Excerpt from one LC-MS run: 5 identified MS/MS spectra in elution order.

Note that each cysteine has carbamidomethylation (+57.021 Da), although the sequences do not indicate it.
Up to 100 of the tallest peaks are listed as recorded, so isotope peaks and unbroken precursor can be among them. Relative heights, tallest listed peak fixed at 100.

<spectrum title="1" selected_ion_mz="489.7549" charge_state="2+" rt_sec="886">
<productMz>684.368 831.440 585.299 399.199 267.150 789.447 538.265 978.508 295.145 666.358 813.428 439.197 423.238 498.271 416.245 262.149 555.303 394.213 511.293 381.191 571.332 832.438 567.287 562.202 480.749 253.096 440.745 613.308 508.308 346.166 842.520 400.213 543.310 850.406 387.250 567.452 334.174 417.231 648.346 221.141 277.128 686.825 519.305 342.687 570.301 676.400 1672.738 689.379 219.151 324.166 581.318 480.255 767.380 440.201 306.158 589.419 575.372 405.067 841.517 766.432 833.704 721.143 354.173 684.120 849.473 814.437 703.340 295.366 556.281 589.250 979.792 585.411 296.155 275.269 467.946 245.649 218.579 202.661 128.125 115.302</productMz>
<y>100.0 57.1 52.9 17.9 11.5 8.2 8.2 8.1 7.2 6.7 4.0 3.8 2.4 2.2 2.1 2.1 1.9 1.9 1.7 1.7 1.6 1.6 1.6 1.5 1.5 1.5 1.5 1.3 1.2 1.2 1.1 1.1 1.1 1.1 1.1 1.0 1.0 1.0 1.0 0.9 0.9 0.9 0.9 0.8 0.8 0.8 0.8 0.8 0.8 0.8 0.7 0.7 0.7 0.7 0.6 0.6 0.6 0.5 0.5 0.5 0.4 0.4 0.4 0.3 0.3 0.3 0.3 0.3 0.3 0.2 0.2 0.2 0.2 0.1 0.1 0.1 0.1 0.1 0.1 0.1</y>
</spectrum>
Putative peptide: FFVSVHDK
Chance of being right: 99%
Formula: C47H67N11O12
Backbone bonds with an ion: 5 of 7
Annotation: 684.368 (y(6)); 831.440 (y(7)); 585.299 (y(5)); 399.199 (y(3)); 267.150 (a(2)); 978.508 (precursor); 295.145 (b(2)); 666.358 (y(6)-18); 813.428 (y(7)-18); 439.197 (int SVHD); 423.238 (int VSVH); 498.271 (y(4)); 394.213 (b(3)); 381.191 (y(3)-18); 832.438 (y(7) 13C); 567.287 (y(5)-18); 480.749 (precursor-18(2+)); 334.174 (y(6)-17(2+)); 342.687 (y(6)(2+)); 324.166 (int SVH); 480.255 (y(4)-18); 440.201 (int SVHD 13C); 306.158 (int SVH-18); 814.437 (y(7)-18 13C)

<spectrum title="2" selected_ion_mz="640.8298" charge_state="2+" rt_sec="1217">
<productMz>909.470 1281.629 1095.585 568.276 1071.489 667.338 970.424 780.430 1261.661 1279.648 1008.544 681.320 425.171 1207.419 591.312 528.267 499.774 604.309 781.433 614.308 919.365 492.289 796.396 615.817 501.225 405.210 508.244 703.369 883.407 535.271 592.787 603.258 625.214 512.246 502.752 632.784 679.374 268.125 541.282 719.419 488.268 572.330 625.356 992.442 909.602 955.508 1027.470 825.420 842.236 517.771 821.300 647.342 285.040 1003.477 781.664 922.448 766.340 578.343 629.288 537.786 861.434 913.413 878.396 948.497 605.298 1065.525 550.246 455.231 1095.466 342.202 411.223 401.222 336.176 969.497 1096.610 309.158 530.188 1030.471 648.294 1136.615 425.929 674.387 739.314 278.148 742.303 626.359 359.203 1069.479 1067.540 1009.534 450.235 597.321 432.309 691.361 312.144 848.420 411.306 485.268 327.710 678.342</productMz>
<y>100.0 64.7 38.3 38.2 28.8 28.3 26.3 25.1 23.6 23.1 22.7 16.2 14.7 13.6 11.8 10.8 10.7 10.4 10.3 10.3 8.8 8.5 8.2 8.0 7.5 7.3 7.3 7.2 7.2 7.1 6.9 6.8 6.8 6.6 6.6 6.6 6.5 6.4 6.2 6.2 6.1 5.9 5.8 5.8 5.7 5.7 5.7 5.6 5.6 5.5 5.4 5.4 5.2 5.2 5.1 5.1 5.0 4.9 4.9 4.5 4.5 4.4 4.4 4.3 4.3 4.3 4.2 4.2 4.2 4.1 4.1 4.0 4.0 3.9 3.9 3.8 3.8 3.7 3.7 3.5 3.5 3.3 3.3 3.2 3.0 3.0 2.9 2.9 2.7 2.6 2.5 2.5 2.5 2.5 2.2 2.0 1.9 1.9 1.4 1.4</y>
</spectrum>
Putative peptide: GQSVELVYETR
Chance of being right: 99%
Formula: C55H89N15O20
Backbone bonds with an ion: 7 of 10
Annotation: 909.470 (y(7)); 1095.585 (y(9)); 568.276 (y(4)); 667.338 (y(5)); 780.430 (y(6)); 1008.544 (y(8)); 781.433 (y(6) 13C); 614.308 (b(6)); 501.225 (b(5)); 405.210 (y(3)); 455.231 (y(7)(2+)); 342.202 (int VEL)

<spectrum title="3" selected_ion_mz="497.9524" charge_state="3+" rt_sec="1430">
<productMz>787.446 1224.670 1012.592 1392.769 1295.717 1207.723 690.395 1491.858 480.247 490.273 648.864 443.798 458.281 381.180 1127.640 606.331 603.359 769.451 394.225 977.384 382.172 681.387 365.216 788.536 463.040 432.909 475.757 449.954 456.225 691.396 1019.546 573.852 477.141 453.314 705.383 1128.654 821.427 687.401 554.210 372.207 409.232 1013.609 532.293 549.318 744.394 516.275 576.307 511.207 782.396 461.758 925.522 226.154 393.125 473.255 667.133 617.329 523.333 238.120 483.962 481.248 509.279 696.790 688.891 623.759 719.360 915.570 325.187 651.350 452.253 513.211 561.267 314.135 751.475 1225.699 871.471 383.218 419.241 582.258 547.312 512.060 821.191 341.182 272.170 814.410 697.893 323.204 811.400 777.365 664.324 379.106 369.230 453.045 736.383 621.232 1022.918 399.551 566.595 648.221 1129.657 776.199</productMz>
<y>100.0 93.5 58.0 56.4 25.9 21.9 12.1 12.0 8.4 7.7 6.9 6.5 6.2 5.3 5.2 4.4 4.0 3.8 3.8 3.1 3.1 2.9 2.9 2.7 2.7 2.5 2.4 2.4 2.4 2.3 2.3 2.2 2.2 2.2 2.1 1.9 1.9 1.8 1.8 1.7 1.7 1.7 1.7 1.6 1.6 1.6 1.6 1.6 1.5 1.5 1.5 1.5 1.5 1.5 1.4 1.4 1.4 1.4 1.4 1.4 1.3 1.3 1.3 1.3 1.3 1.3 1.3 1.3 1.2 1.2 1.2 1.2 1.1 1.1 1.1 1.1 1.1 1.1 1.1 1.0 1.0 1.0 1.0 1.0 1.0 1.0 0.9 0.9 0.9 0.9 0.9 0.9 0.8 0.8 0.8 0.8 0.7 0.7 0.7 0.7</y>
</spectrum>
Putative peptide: VPAPDPKPSLAFPR
Chance of being right: 99%
Formula: C70H110N18O18
Backbone bonds with an ion: 12 of 13
Annotation: 787.446 (y(7)); 1224.670 (y(11)); 1012.592 (y(9)); 1392.769 (y(13)); 1295.717 (y(12)); 690.395 (y(6)); 480.247 (b(5)); 490.273 (y(4)); 458.281 (y(8)(2+)); 381.180 (int PAPD); 1127.640 (y(10)); 603.359 (y(5)); 394.225 (y(7)(2+)); 365.216 (b(4)); 691.396 (y(6) 13C); 705.383 (b(7)); 226.154 (int PK); 473.255 (y(4)-17); 481.248 (b(5) 13C); 452.253 (a(5)); 871.471 (b(9)-18); 419.241 (y(3)); 341.182 (int DPK); 272.170 (y(2))

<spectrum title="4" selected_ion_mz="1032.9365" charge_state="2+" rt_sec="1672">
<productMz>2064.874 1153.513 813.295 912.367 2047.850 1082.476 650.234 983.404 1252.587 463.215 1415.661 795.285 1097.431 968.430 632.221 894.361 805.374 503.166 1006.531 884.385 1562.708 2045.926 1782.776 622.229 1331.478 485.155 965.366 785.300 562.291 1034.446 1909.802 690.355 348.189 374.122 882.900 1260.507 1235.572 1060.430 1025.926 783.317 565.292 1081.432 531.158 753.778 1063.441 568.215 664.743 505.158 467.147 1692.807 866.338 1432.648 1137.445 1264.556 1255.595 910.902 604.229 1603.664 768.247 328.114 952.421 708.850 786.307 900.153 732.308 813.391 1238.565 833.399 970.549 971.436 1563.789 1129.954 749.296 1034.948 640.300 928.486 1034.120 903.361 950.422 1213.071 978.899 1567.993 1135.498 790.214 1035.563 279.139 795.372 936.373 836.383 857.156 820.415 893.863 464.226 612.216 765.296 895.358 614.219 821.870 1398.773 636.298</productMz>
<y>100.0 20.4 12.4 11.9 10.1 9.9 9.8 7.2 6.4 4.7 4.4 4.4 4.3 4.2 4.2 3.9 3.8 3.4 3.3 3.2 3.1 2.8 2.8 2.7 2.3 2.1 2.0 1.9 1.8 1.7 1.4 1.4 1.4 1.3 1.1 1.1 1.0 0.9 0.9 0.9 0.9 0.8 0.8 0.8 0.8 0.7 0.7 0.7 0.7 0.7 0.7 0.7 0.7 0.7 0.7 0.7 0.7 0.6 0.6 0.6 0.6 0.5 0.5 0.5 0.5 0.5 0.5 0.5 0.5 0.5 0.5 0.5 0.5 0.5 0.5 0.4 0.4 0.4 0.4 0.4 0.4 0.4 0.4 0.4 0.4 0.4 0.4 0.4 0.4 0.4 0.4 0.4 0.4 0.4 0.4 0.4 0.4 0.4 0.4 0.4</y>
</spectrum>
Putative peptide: EDEEFYVANYDQVDSNK
Chance of being right: 99%
Formula: C89H125N21O36
Backbone bonds with an ion: 13 of 16
Annotation: 2064.874 (precursor); 1153.513 (y(10)); 813.295 (b(6)); 912.367 (b(7)); 1082.476 (y(9)); 650.234 (b(5)); 983.404 (b(8)); 1252.587 (y(11)); 463.215 (y(4)); 1415.661 (y(12)); 795.285 (b(6)-18); 1097.431 (b(9)); 968.430 (y(8)); 632.221 (b(5)-18); 894.361 (b(7)-18); 805.374 (y(7)); 503.166 (b(4)); 1562.708 (y(13)); 485.155 (b(4)-18); 785.300 (a(6)); 562.291 (y(5)); 690.355 (y(6)); 348.189 (y(3)); 374.122 (b(3)); 1260.507 (b(10)); 1235.572 (y(11)-17); 910.902 (y(15)(2+)); 786.307 (a(6) 13C); 950.422 (y(8)-18); 1135.498 (y(10)-18); 895.358 (b(7)-18 13C)

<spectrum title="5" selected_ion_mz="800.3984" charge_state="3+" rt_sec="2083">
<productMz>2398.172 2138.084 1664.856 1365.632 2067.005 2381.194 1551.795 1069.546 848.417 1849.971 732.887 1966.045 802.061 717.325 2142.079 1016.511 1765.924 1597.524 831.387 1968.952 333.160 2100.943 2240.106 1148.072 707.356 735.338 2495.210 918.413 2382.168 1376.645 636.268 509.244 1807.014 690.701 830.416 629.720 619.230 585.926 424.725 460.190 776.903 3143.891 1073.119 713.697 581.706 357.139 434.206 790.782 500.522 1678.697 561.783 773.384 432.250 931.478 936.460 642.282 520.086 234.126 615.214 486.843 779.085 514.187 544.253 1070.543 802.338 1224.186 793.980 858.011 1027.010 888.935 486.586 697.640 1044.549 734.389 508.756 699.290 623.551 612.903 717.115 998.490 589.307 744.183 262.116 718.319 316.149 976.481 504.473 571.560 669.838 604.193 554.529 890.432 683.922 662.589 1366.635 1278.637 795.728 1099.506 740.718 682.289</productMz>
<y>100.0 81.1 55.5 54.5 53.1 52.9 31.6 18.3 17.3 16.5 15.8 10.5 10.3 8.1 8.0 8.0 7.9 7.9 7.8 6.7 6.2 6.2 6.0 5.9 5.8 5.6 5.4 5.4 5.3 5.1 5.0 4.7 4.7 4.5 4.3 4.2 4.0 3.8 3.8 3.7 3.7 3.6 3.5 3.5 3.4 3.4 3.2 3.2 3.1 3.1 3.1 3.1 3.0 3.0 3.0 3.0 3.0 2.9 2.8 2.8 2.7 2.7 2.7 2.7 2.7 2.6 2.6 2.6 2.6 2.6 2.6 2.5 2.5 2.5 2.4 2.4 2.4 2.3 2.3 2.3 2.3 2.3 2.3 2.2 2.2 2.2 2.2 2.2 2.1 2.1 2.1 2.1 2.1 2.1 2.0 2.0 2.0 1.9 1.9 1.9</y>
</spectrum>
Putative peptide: NFATDSVLSVPFPTDGYVADKR
Chance of being right: 90%
Formula: C108H163N27O35
Backbone bonds with an ion: 8 of 21
Annotation: 2138.084 (y(20)); 1664.856 (y(15)); 2067.005 (y(19)); 1551.795 (y(14)); 1069.546 (y(20)(2+)); 848.417 (b(8)); 732.887 (y(13)(2+)); 717.325 (b(7)-18); 1016.511 (b(10)-18); 831.387 (b(8)-17); 333.160 (b(3)); 735.338 (b(7)); 918.413 (b(9)-17); 636.268 (b(6)); 830.416 (b(8)-18); 619.230 (b(6)-17); 434.206 (b(4)); 234.126 (a(2)); 734.389 (y(6)-17); 262.116 (b(2)); 718.319 (b(7)-17); 1278.637 (b(12))

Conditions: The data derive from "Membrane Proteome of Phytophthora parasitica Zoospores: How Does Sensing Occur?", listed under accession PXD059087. The sample was obtained from Phytophthora nicotianae. Proteins were proteolysed with trypsin. For these measurements the instrument was timsTOF Pro.